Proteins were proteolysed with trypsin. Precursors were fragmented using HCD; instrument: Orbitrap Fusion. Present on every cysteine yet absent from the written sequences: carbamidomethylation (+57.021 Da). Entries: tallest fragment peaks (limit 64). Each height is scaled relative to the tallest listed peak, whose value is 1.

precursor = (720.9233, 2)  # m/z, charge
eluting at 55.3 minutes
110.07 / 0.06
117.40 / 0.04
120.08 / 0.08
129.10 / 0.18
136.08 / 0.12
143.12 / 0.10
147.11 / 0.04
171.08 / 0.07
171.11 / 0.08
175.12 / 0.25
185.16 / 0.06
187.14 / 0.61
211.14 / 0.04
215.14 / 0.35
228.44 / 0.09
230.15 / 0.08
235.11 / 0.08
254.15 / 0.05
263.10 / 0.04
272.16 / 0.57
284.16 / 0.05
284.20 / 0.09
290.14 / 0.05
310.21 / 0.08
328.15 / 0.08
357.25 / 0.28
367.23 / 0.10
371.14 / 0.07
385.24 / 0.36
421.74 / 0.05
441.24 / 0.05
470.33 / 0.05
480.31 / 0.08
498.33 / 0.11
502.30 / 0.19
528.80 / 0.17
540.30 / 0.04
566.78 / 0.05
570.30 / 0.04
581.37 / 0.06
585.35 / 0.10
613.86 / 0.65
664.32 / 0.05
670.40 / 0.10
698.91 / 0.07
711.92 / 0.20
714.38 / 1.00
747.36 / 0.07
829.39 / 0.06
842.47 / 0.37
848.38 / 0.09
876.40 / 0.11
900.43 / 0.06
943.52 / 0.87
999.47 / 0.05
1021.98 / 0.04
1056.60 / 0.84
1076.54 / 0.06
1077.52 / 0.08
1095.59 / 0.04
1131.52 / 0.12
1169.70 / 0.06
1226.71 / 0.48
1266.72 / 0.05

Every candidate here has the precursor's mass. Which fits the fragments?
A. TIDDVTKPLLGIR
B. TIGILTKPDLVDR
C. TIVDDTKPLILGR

Best fit: B
Series b and y, matched ions: 6 for A, 19 for B and 6 for C.

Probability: 99%
Assignments:
| m/z | ion |
|---|---|
| 143.12 | internal IG-CO |
| 171.11 | internal IG |
| 175.12 | y1+ |
| 187.14 | a2+ |
| 215.14 | b2+ |
| 230.15 | internal TK |
| 254.15 | b3-H2O+ |
| 272.16 | b3+ |
| 284.20 | internal IGI |
| 290.14 | y2+ |
| 357.25 | a4+ |
| 367.23 | b4-H2O+ |
| 385.24 | b4+ |
| 421.74 | y7++ |
| 470.33 | a5+ |
| 480.31 | b5-H2O+ |
| 498.33 | b5+ |
| 502.30 | y4+ |
| 528.80 | y9++ |
| 581.37 | b6-H2O+ |
| 585.35 | y10++ |
| 613.86 | y11++ |
| 670.40 | y12++ |
| 711.92 | precursor-H2O++ |
| 714.38 | y6+ |
| 842.47 | y7+ |
| 943.52 | y8+ |
| 1056.60 | y9+ |
| 1169.70 | y10+ |
| 1226.71 | y11+ |
| 1266.72 | b12+ |